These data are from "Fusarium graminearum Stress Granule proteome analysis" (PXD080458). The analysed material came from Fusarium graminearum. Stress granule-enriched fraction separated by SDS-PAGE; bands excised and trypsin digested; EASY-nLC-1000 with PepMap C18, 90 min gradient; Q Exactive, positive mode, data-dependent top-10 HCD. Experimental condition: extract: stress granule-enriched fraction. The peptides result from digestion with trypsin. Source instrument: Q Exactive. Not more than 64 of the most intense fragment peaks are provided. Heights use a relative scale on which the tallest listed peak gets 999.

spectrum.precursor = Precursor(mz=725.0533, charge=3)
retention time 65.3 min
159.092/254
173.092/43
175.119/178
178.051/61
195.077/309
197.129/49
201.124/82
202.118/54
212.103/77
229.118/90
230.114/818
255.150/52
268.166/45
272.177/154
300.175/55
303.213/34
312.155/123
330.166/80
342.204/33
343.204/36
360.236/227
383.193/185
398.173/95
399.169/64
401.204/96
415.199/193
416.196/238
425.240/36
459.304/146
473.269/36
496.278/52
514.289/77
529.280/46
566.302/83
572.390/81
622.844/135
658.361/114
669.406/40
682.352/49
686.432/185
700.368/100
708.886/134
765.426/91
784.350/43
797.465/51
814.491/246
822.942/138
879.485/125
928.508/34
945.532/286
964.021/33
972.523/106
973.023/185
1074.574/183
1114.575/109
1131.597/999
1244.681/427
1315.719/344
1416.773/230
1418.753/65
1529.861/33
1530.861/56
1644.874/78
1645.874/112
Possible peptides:
#1 TQWLDLTALGEMQNLVGKR	99%
Modified residues: none
Elemental formula: C95H157N27O29S
Calculated mass: 2172.1361 Da
Mass error: +0.9 ppm
Backbone bonds with an ion: 17 of 18
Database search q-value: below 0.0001
Protein's organism: Gibberella zeae
Assignments:
159.092/254 (imm(W))
173.092/43 (int(TA))
175.119/178 (y(1))
178.051/61 (?)
195.077/309 (?)
197.129/49 (?)
201.124/82 (int(LD-CO))
202.118/54 (a(2))
212.103/77 (b(2)-H2O)
229.118/90 (int(LD))
230.114/818 (b(2))
255.150/52 (?)
268.166/45 (?)
272.177/154 (?)
300.175/55 (?)
303.213/34 (y(2))
312.155/123 (int(DLT-H2O))
330.166/80 (int(DLT))
342.204/33 (int(LDL))
343.204/36 (?)
360.236/227 (y(3))
383.193/185 (?)
398.173/95 (?)
399.169/64 (b(3)-NH3)
401.204/96 (int(DLTA))
415.199/193 (int(WLD))
416.196/238 (b(3))
425.240/36 (?)
459.304/146 (y(4))
473.269/36 (y(8)++)
496.278/52 (?)
514.289/77 (?)
529.280/46 (b(4))
566.302/83 (y(10)++)
572.390/81 (y(5))
622.844/135 (y(11)++)
658.361/114 (y(12)++)
669.406/40 (y(6)-NH3)
682.352/49 (?)
686.432/185 (y(6))
700.368/100 (y(13)-NH3++)
708.886/134 (y(13)++)
765.426/91 (y(14)++)
784.350/43 (?)
797.465/51 (y(7)-NH3)
814.491/246 (y(7))
822.942/138 (y(15)++)
879.485/125 (y(16)++)
928.508/34 (y(8)-NH3)
945.532/286 (y(8))
964.021/33 (?)
972.523/106 (y(17)++)
973.023/185 (y(17)++ 13C)
1074.574/183 (y(9))
1114.575/109 (y(10)-NH3)
1131.597/999 (y(10))
1244.681/427 (y(11))
1315.719/344 (y(12))
1416.773/230 (y(13))
1418.753/65 (?)
1529.861/33 (y(14))
1530.861/56 (y(14) 13C)
1644.874/78 (y(15))
1645.874/112 (y(15) 13C)